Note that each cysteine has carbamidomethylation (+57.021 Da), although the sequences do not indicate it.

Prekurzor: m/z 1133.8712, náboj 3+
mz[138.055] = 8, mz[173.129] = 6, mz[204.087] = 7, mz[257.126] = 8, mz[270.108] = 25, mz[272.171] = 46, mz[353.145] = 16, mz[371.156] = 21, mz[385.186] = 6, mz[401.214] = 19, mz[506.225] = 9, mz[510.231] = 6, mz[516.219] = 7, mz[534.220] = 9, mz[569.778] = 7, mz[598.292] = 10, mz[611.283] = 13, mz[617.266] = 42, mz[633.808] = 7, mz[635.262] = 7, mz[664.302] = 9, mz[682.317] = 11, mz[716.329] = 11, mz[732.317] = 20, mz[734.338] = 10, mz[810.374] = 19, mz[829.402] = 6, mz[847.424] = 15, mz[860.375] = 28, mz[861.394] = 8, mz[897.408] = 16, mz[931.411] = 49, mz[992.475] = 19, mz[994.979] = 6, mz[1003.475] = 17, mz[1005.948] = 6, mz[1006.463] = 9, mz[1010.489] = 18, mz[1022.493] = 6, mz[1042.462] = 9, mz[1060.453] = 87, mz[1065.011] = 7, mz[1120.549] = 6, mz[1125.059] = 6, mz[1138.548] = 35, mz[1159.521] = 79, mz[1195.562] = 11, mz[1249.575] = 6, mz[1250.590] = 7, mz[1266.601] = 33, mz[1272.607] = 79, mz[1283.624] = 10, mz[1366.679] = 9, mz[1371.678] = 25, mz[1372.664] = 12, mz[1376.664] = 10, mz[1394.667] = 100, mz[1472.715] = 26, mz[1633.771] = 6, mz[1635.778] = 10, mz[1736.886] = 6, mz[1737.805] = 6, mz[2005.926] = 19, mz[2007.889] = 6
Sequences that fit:
- SGEVHTAQSLQGAQPGDTYTVLVEAQDTDEPR, 99%
Modifications: none; Explained intensity: 79%; Protein: Cadherin-16 (CDH16, O75309); Position in protein: 614-645; Termini: one end was not made by the enzyme
Interpreted peaks: 257.126 is QGA internal, 270.108 is PGD internal, 272.171 is y2, 371.156 is PGDT internal, 385.186 is QGAQ internal, 401.214 is y3, 510.231 is b5, 534.220 is PGDTY internal, 569.778 is b11^2, 598.292 is b12^2, 611.283 is b6, 633.808 is b13^2, 664.302 is b7-H2O, 682.317 is b7, 732.317 is y6, 810.374 is b8, 860.375 is y7, 897.408 is b9, 931.411 is y8, 992.475 is b10-H2O, 1003.475 is y18^2, 1006.463 is b20-NH3^2, 1010.489 is b10, 1060.453 is y9, 1120.549 is b11-H2O, 1138.548 is b11, 1159.521 is y10, 1195.562 is b12, 1249.575 is b13-NH3, 1266.601 is b13, 1272.607 is y11, 1366.679 is a14, 1371.678 is y12, 1376.664 is b14-H2O, 1394.667 is b14, 1472.715 is y13, 1635.778 is y14, 2005.926 is y18

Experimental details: The sample is from Homo sapiens. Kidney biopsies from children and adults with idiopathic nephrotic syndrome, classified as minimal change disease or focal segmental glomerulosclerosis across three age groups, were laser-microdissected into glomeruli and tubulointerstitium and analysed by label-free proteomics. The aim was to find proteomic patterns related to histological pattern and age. Experimental condition: material: laser-microdissected kidney biopsy tissue (FFPE); clinical group: idiopathic nephrotic syndrome. Digestion enzyme: trypsin. MS/MS on Orbitrap Exploris 480, fragmentation by HCD.